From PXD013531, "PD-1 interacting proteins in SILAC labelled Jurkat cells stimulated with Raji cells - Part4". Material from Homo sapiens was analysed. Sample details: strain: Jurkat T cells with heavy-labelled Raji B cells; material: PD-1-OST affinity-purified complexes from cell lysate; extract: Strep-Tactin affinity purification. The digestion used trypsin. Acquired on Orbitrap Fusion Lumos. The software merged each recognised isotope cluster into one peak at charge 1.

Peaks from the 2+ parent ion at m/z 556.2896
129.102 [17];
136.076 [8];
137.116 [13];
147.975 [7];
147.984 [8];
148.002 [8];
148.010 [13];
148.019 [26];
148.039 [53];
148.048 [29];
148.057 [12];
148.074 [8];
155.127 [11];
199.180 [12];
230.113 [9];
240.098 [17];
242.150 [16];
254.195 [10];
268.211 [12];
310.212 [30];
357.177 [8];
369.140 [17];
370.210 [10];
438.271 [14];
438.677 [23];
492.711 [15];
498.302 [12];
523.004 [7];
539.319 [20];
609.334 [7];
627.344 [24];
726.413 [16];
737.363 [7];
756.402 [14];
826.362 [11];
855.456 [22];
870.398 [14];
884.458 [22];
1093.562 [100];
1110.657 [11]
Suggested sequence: QQEVETELK[Label:13C(6)15N(2)]
Posterior probability: 0.99
Other candidates: n/a
Chemical formula: C40[13C]6H78N10[15N]2O19
Calculated mass: 1110.5648 Da
Precursor mass error: -0.2 ppm
Explained intensity: 25%
Bond coverage: 6 of 8
Source protein: U1 small nuclear ribonucleoprotein 70 kDa (SNRNP70, P08621)
Protein positions: 79-87
Observed mass: 1110.565 Da
Peak identities: 627.344 y5; 855.456 y7; 369.140 b3-NH3; 240.098 b2-NH3; 726.413 y6; 137.116 y1-H2O; 268.211 y2; 498.302 y4; 155.127 y1; 826.362 b7-H2O; 357.177 int QEV; 609.334 y5-H2O